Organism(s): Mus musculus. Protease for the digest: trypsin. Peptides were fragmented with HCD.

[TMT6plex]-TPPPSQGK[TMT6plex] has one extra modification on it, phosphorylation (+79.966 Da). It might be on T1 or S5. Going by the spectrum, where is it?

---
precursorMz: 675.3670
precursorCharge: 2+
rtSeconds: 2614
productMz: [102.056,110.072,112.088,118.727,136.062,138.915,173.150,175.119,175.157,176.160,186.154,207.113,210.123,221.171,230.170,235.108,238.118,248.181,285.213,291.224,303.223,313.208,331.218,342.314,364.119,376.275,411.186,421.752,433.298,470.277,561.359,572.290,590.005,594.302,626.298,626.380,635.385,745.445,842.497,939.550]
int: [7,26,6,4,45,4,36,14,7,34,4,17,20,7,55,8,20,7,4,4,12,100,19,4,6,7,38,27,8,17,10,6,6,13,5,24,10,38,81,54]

The site is T1: [TMT6plex]-T[Phospho]PPPSQGK[TMT6plex]. Localization to T1 is in line with b1 at 411.186, y6 at 842.497 and y7 at 939.550; localization to S5 is not.

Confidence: 0.99
What each peak is: 230.170: whole tag, 376.275: y1, 411.186: b1, 421.752: y6^2, 433.298: y2, 470.277: y7^2, 561.359: y3, 626.380: p-H3PO4^2, 745.445: y5, 842.497: y6, 939.550: y7